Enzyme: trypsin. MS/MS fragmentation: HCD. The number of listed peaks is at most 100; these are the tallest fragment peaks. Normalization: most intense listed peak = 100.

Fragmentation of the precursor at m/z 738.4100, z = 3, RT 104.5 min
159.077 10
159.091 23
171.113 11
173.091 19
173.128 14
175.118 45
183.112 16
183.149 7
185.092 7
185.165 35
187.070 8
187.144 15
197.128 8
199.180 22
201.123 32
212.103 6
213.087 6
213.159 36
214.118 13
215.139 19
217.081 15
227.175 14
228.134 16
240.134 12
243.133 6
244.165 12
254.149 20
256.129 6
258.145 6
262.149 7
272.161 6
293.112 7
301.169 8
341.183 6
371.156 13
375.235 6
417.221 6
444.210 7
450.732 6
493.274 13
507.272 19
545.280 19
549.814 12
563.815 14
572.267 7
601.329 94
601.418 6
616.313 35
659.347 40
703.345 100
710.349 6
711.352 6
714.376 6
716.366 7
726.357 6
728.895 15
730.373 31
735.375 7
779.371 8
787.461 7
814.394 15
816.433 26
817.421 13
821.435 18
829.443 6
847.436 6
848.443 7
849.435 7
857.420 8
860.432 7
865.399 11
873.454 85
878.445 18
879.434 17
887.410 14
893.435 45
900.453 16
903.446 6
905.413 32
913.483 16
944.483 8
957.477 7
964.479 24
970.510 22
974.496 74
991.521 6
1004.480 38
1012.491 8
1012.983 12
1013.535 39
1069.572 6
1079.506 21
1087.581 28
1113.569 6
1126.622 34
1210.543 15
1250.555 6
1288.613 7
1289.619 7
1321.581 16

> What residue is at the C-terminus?
R, arginine.

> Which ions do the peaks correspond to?
159.091,W immonium
175.118,y1
240.134,int. GIS-H2O
254.149,int. LTG-H2O
258.145,int. GIS
272.161,int. LTG
417.221,y3
450.732,b7++
507.272,b8++
545.280,y4
563.815,b9++
616.313,y5
703.345,y6
714.376,b6
816.433,y7
873.454,y8
900.453,b7
957.477,y9-NH3
974.496,y9
1013.535,b8
1069.572,y10-H2O
1087.581,y10
1126.622,b9

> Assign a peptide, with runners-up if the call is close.
[+42.0106]-TDAKQKWLLLTGISAQQNR
Confidence in the match: 90%
Other contenders: TDAKQK[+42.0106]WLLLTGISAQQNR - 5%
Same sequence; the site is what is uncertain.

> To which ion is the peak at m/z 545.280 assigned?
m/z 545.280 is labelled y4, which refers to the last 4 residues (QQNR), charge 1+.